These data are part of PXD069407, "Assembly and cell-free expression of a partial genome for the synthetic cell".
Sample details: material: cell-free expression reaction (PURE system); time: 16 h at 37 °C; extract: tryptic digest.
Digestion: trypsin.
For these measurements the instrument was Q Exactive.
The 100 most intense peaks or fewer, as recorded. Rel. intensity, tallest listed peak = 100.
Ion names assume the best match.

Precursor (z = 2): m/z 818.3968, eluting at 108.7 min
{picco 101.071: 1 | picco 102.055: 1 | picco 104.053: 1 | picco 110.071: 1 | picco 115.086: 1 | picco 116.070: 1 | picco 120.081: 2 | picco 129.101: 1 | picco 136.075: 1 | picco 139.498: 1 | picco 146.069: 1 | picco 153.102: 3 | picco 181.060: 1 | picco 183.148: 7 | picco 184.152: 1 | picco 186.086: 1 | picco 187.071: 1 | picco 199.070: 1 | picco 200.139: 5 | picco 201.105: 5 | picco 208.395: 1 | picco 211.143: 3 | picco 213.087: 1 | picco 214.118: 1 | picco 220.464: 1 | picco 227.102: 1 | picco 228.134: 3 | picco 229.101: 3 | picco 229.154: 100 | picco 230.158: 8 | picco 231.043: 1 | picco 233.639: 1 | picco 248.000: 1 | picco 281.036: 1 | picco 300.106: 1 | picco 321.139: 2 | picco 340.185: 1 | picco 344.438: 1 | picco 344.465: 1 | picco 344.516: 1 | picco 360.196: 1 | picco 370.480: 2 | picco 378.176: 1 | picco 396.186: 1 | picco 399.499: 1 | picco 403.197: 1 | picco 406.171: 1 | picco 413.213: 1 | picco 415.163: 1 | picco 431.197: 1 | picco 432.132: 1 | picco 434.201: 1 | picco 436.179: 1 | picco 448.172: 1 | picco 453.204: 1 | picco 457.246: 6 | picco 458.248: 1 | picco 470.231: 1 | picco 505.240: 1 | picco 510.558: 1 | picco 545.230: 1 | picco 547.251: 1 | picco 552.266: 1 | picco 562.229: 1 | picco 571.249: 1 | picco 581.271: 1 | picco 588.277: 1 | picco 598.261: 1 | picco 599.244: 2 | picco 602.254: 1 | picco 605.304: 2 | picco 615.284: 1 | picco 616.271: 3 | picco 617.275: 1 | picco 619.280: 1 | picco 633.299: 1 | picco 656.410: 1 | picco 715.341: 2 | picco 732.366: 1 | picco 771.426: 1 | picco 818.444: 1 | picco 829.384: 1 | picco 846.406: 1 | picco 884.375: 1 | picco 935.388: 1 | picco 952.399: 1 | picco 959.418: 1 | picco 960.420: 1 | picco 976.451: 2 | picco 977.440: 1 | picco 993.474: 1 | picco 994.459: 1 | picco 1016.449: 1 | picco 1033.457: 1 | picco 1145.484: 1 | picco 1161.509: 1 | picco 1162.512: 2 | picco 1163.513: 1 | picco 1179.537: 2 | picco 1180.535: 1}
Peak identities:
229.154 → y2 +PL
360.196 → y3 +M
457.246 → y4 +P
228.134 → b2 +NL
413.213 → b4 +GQ
470.231 → b5 +G
633.299 → b6 +Y
732.366 → b7 +V
846.406 → b8 +N
993.474 → b9 +F
1179.537 → b11 +GE
211.143 → y2-18
396.186 → b4-17
453.204 → b5-17
615.284 → b6-18
616.271 → b6-17
715.341 → b7-17
829.384 → b8-17
976.451 → b9-17
1162.512 → b11-17
200.139 → a2
605.304 → a6
186.086 → internal GQ
187.071 → internal GE
201.105 → internal PM-28
214.118 → internal VN
227.102 → internal EP
229.101 → internal PM
406.171 → internal GQGY
415.163 → internal GEPM
434.201 → internal GYVN
101.071 → immonium Q
102.055 → immonium E
104.053 → immonium M
120.081 → immonium F
136.075 → immonium Y
230.158 → y2 M+1
458.248 → y4 M+1
617.275 → b6-17 M+1
1163.513 → b11-17 M+1
1180.535 → b11 M+1
Peptide call: NLGQGYVNFGEPMPL
Estimated confidence: 99%
PTMs: none
Precursor error: +1.7 ppm
Cleavages seen: 10 of 14
Neutral mass: 1634.779 Da
Cleavage: one end was not made by the enzyme